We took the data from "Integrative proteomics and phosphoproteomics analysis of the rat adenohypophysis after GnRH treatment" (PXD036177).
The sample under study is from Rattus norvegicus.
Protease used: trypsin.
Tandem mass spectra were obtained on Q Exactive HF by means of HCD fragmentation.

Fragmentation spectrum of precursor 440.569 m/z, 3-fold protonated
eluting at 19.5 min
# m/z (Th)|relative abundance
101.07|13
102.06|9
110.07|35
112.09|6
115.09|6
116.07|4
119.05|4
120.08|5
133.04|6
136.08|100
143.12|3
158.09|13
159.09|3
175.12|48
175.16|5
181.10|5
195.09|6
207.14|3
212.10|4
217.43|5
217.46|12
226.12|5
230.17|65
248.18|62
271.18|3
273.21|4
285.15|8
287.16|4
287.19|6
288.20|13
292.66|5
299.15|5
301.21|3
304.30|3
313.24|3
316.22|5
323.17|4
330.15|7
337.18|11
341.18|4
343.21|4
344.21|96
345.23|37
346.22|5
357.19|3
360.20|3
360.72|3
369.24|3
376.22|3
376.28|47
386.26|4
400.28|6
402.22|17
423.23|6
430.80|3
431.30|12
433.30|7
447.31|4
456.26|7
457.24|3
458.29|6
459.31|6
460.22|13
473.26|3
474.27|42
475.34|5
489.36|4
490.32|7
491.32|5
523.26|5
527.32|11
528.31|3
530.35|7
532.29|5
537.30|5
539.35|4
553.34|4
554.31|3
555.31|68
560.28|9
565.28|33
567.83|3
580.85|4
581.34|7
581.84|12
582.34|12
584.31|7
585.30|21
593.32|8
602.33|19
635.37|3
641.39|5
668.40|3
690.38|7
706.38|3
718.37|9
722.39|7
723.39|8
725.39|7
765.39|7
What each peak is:
101.07: imm. Q
102.06: imm. E
112.09: imm. R-NH3
136.08: imm. Y
158.09: y1-NH3
175.12: y1
212.10: int. PN
230.17: cleaved tag
271.18: y2-NH3
287.19: b1
288.20: y2
292.66: y5-H2O(2+)
316.22: a2
344.21: b2
345.23: y3
456.26: y4-H2O
457.24: y4-NH3
474.27: y4
527.32: a4
537.30: b4-H2O
555.31: b4
584.31: y5-H2O
585.30: y5-NH3
602.33: y5
690.38: a5
718.37: b5
765.39: y6
Match: (tmt)-GGPNYQEGLR
Match probability: 99%
Close rivals: nothing close
Elemental formula: C54[13C]4H91N16[15N]O18
Theoretical neutral mass: 1318.6833 Da
Explained intensity: 53%
Backbone bonds with an ion: 8 of 9
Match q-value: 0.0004
Source protein: ATP-citrate synthase (Acly, P16638)
Organism: Rattus norvegicus
Neutral mass: 1318.685 Da
Order not fixed by the main ion series: P3-N4